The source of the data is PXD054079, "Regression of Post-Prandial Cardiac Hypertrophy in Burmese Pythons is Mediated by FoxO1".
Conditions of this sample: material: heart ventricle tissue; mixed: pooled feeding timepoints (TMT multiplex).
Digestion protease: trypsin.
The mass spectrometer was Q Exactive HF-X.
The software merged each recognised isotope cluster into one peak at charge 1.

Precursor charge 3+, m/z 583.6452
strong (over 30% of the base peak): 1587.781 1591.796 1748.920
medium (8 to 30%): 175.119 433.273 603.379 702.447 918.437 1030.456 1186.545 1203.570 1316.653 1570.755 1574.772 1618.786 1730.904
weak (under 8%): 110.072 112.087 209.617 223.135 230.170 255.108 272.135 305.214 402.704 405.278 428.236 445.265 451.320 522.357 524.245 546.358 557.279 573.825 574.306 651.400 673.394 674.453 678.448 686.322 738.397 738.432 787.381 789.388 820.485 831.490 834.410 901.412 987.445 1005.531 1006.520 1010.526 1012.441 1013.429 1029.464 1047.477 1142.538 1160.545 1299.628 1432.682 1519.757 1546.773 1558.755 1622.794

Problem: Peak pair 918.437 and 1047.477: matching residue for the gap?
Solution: Subtraction gives 129.040, which matches the residue mass of glutamate (E) (129.043).

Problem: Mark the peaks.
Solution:
175.119	y1
445.265	y3
223.135	y3(2+)
574.306	y4
402.704	y6(2+)
918.437	y7
1047.477	y8
524.245	y8(2+)
1203.570	y10
1316.653	y11
433.273	b1
546.358	b2
603.379	b3
702.447	b4
831.490	b5
428.236	y3-NH3
557.279	y4-NH3
686.322	y5-NH3
901.412	y7-NH3
1029.464	y8-H2O
1030.456	y8-NH3
1186.545	y10-NH3
1299.628	y11-NH3
405.278	a1
674.453	a4
1748.920	precursor
112.087	immonium R-NH3
305.214	intact tag

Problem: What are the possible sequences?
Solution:
1. (tmtpro)-QIGVENTEENRR (0.99)

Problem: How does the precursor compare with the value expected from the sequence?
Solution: That is an error of 0.0 ppm, since the calculated m/z is 583.6452.

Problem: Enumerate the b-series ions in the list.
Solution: b1, b2, b3, b4 and b5.